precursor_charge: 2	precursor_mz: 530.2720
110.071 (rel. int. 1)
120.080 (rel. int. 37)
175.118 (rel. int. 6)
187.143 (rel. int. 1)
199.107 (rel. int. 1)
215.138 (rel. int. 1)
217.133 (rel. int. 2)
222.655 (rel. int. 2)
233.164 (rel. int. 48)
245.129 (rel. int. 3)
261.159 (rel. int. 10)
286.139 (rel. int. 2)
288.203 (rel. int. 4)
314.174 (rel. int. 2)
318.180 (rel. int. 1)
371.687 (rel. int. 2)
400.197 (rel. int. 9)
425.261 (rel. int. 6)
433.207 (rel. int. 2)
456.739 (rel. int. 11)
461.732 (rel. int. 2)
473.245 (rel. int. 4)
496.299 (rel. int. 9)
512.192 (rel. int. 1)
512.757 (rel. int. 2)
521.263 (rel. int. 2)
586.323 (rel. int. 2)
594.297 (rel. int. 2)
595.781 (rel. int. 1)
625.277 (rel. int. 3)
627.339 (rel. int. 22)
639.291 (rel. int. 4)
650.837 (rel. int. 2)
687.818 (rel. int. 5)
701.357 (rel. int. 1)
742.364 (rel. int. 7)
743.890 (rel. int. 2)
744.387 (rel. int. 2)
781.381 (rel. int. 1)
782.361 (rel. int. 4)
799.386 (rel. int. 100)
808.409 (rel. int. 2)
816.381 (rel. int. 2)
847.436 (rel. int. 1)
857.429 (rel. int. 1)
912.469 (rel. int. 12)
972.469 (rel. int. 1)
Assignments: 175.118 (y1+ +R), 288.203 (y2+ +I), 425.261 (y3+ +H), 496.299 (y4+ +A), 627.339 (y5+ +M), 314.174 (y5++), 742.364 (y6+ +D), 371.687 (y6++), 799.386 (y7+ +G), 400.197 (y7++), 912.469 (y8+ +L), 456.739 (y8++), 261.159 (b2+ +FL), 318.180 (b3+ +G), 433.207 (b4+ +D), 781.381 (y7-H2O+), 782.361 (y7-NH3+), 233.164 (a2+), 521.263 (precursor-H2O++), 286.139 (int(LGD)), 110.071 (Imm-H), 120.080 (Imm-F)
Rank 1: FLGDMAHIR
Confidence: very strong
Mods: none | Molecular formula: C47H74N14O12S | Calculated mass: 1058.5331 Da | Mass error: -3.5 ppm | Intensity explained: 86% | Bonds covered: 8 of 8 | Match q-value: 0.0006 | Protein's organism: Homo sapiens | Order taken from the database: none

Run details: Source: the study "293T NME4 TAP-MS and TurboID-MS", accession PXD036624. Source organism: Homo sapiens. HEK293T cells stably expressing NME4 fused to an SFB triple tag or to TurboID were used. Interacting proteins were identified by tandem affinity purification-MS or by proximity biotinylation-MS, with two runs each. Recorded for this sample: strain: HEK293T; material: cells; treatment: bait: NME4. Enzyme used for proteolysis: trypsin. Instrument: Q Exactive HF; fragmentation: HCD.